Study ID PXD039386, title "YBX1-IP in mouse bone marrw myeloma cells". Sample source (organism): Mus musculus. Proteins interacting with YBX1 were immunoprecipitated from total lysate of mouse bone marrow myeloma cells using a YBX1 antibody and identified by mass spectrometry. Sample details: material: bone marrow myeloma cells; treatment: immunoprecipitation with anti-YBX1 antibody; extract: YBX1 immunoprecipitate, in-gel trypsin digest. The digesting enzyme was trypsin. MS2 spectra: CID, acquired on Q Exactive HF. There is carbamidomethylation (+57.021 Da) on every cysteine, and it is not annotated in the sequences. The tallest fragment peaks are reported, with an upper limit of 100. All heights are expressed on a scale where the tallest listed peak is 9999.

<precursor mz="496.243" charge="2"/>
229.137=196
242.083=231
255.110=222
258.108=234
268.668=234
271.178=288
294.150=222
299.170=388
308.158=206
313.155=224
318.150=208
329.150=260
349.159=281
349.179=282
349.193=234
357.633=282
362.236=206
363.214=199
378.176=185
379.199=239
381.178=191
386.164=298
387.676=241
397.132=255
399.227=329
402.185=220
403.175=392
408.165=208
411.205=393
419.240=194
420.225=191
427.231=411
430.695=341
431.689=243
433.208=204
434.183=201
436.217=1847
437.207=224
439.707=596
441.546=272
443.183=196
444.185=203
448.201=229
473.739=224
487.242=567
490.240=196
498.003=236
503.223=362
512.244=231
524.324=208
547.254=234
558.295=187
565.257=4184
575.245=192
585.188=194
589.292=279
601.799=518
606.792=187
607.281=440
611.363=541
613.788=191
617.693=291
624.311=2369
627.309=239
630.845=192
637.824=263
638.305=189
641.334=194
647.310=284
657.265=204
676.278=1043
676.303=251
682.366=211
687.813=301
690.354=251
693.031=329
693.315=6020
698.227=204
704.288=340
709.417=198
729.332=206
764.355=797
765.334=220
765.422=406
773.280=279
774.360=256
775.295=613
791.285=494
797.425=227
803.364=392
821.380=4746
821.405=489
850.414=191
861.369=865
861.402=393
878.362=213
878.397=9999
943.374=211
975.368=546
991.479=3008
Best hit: IGGAQESSSR
Certainty: confident
Alternative assignments: nothing close
Modified residues: none
Chemical formula: C38H66N14O17
Calculated mass: 990.4730 Da
Explained intensity: 61%
Backbone bonds with an ion: 7 of 9
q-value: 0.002
Species: Mus musculus
Specificity: one end was not made by the enzyme
Peak annotations:
258.108,internal QE
271.178,a4
299.170,b4
349.179,y3
402.185,y8-H2O²⁺
427.231,b5
430.695,y9-H2O²⁺
436.217,y4
439.707,y9²⁺
487.242,parent-H2O²⁺
547.254,y5-H2O
565.257,y5
676.278,y6-NH3
693.315,y6
764.355,y7
803.364,y8-H2O
821.380,y8
861.369,y9-NH3
878.397,y9
991.479,parent